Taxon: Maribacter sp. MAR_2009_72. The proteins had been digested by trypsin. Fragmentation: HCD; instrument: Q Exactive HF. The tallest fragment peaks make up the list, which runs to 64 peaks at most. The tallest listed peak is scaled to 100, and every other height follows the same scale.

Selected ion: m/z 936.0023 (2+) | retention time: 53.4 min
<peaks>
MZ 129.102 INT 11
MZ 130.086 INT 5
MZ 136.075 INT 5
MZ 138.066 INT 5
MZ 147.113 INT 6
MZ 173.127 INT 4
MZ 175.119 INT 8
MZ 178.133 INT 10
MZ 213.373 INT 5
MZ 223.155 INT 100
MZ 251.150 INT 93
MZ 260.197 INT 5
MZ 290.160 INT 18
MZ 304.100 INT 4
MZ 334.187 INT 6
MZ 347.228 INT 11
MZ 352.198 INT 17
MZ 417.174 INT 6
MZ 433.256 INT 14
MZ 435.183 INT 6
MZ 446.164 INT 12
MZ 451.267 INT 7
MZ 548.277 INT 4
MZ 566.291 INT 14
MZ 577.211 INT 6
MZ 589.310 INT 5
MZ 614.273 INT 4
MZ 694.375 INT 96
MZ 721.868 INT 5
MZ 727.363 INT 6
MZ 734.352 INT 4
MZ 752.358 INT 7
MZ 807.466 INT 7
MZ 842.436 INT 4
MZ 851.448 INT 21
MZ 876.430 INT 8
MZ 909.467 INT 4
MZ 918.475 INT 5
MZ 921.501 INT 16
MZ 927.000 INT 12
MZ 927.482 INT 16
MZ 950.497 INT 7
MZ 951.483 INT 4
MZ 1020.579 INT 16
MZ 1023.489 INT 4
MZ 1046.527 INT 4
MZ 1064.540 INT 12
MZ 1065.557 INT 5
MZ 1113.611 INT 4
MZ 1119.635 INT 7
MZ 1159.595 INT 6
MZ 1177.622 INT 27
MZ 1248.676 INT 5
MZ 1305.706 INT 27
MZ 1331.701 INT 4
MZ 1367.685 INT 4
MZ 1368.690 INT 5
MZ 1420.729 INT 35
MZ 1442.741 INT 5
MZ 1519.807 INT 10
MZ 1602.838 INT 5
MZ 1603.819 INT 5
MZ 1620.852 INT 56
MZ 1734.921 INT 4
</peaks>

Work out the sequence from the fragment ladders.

The neutral mass is 1869.990 Da for the 2+ precursor at m/z 936.0023.

The y ions, taken from the C-terminus, build up from water plus a proton (19.018):
y1 147.113: +128.095 = K
y2 260.197: +113.084 = L/I
y3 347.228: +87.031 = S
y ion 694.375: +347.147 = residues not identified by this step
y ion 807.466: +113.091 = L/I
y ion 921.501: +114.035 = N
y ion 1020.579: +99.078 = V
y ion 1119.635: +99.056 = V
y ion 1248.676: +129.041 = E
y ion 1305.706: +57.030 = G
y ion 1420.729: +115.023 = a mass that would fit D
y ion 1519.807: +99.078 = V
y ion 1620.852: +101.045 = T
Last y ion to whole peptide (MH+): 250.15 = possibly H + L/I

b series, read from the N-terminus, beginning at a proton (1.007):
b2 251.150: +250.143 = possibly H + L/I
b3 352.198: +101.048 = T
b4 451.267: +99.069 = V
b5 566.291: +115.024 = a mass that would fit D
b ion 752.358: +186.067 = possibly W, or A + D, or E + G
b ion 950.497: +198.139 = a mass that would fit V + V
b ion 1064.540: +114.043 = N
b ion 1177.622: +113.082 = L/I

So far the sequence reads <250.143>TV<115.024>GEVVNL<347.147>SLK, with masses in place of the unread parts. Read L as L or I.

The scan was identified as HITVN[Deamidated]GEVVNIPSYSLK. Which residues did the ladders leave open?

- HI: calculated 250.143, observed 250.143
- N[Deamidated]: calculated 115.027, observed 115.024
- PSY: calculated 347.148, observed 347.147
Calculated mass 1869.984 Da; observed 1869.990 Da.

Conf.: 99%
Explained peaks: 147.113 (y1); 260.197 (y2); 347.228 (y3); 694.375 (y6); 807.466 (y7); 921.501 (y8); 1020.579 (y9); 1119.635 (y10); 1248.676 (y11); 1305.706 (y12); 1420.729 (y13); 1519.807 (y14); 1620.852 (y15); 251.150 (b2); 352.198 (b3); 451.267 (b4); 566.291 (b5); 752.358 (b7); 950.497 (b9); 1064.540 (b10); 1177.622 (b11); 589.310 (b11 2+); 129.102 (y1-H2O); 130.086 (y1-NH3); 1602.838 (y15-H2O); 1603.819 (y15-NH3); 334.187 (b3-H2O); 433.256 (b4-H2O); 548.277 (b5-H2O); 734.352 (b7-H2O); 1046.527 (b10-H2O); 1159.595 (b11-H2O); 223.155 (a2); 927.000 (precursor-H2O 2+); 927.482 (precursor-NH3 2+); 136.075 (immonium Y)